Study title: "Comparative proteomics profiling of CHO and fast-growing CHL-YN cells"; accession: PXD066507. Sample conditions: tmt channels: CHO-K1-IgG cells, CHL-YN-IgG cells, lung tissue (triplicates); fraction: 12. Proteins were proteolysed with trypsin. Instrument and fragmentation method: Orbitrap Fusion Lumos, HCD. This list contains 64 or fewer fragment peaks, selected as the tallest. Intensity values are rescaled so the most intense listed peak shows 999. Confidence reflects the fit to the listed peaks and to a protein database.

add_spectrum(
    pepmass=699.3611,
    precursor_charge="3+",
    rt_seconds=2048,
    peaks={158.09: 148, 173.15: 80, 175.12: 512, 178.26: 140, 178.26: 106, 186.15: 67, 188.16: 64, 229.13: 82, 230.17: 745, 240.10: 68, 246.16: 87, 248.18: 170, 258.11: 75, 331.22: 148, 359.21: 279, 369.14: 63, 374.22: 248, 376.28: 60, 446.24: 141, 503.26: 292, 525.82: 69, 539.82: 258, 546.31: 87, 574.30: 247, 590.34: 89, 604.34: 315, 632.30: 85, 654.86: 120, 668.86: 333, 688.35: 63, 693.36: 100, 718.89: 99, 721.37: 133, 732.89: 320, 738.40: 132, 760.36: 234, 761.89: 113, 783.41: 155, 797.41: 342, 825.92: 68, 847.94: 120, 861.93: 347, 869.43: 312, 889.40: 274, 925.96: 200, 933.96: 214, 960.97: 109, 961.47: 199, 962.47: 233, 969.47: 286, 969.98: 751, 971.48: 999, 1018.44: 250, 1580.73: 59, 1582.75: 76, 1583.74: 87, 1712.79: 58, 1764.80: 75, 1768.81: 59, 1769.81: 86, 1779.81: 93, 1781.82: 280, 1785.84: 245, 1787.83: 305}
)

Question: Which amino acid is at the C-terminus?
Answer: R, that is, arginine.

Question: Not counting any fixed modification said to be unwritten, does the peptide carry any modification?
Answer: Yes, list a TMT 6/10/11-plex tag on the N-terminus and a TMT 6/10/11-plex tag on K5.

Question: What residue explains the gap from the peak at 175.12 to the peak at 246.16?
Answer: Observed 71.04, residue mass 71.04, matched to alanine (A).

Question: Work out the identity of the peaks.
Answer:
175.12 → y1 +R
246.16 → y2 +A
374.22 → y3 +Q
503.26 → y4 +E
632.30 → y5 +E
760.36 → y6 +Q
889.40 → y7 +E
1018.44 → y8 +E
688.35 → y9++ +K[TMT6plex]
761.89 → y10++ +F
825.92 → y11++ +Q
869.43 → y12++ +S
359.21 → b1 +[TMT6plex]-E
446.24 → b2 +S
574.30 → b3 +Q
721.37 → b4 +F
539.82 → b5++ +K[TMT6plex]
604.34 → b6++ +E
668.86 → b7++ +E
732.89 → b8++ +Q
797.41 → b9++ +E
861.93 → b10++ +E
925.96 → b11++ +Q
158.09 → y1-NH3
229.13 → y2-NH3
331.22 → a1
546.31 → a3
693.36 → prec-H2O+++
240.10 → int. EQ-H2O
258.11 → int. EQ
230.17 → tag ion

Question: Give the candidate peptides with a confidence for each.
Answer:
- [TMT6plex]-ESQFK[TMT6plex]EEQEEQAR (0.99)

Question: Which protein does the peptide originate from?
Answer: Laminin subunit beta-1 (H671_5g13632, A0A061I094), residues 1438 to 1450; the same sequence is also encoded elsewhere (other genes: 2).

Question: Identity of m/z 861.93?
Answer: That peak, m/z 861.93, is b10++: the first 10 residues (ESQFKEEQEE), charge 2+.

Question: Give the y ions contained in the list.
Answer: y1, y2, y3, y4, y5, y6, y7, y8, y9, y10, y11 and y12.